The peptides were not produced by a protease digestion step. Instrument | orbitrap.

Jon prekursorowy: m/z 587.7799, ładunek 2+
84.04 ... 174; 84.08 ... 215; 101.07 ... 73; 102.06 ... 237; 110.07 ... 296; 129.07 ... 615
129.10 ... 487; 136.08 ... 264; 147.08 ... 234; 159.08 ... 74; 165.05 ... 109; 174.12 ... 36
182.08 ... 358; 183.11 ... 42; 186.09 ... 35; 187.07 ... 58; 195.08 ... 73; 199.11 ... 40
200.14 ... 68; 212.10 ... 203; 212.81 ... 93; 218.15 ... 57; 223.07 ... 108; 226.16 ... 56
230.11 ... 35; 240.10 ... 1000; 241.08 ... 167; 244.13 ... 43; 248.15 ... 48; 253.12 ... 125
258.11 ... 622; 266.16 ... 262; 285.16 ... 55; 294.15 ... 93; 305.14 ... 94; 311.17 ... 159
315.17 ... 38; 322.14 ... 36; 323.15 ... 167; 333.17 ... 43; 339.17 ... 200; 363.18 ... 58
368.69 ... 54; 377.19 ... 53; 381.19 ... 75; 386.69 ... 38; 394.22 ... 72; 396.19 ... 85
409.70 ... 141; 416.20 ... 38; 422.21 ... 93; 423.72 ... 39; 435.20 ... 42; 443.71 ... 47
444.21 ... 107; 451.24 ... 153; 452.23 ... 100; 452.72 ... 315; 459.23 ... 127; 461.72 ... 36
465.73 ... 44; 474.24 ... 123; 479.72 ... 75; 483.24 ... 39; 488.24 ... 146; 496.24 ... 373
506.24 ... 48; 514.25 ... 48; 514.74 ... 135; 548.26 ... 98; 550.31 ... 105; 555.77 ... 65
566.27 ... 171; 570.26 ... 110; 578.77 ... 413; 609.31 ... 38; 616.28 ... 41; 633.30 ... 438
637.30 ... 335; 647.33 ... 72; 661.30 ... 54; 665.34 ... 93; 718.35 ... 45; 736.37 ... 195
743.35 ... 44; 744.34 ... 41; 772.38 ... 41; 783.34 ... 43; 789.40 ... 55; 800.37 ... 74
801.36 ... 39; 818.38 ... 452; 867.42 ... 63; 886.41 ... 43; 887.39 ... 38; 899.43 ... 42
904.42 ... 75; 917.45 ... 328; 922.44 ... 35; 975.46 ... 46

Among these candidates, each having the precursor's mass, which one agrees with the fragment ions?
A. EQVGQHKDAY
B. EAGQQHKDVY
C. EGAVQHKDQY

Which one? A, EQVGQHKDAY.

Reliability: 0.99
Peak annotations:
84.08 → imm(K-NH3)
101.07 → imm(Q)
102.06 → a1
110.07 → imm(H)
136.08 → imm(Y)
159.08 → int. DA-CO
182.08 → y1
186.09 → int. GQ
187.07 → int. DA
230.11 → a2
240.10 → b2-H2O
241.08 → b2-NH3
244.13 → int. KD
253.12 → y2
258.11 → b2
266.16 → int. HK
285.16 → int. QVG
315.17 → int. KDA
323.15 → int. GQH
339.17 → b3-H2O
381.19 → y6++
394.22 → int. QHK
396.19 → b4-H2O
409.70 → y7++
422.21 → int. VGQH
451.24 → int. GQHK
452.23 → int. HKDA
452.72 → b8-H2O++
459.23 → y8++
461.72 → b8++
488.24 → b9-H2O++
496.24 → y4
514.25 → y9-H2O++
514.74 → y9-NH3++
578.77 → prec-H2O++
616.28 → y5-NH3
633.30 → y5
661.30 → b6-H2O
743.35 → y6-H2O
744.34 → y6-NH3
789.40 → b7-H2O
800.37 → y7-H2O
801.36 → y7-NH3
818.38 → y7
899.43 → y8-H2O
904.42 → b8-H2O
917.45 → y8
922.44 → b8
975.46 → b9-H2O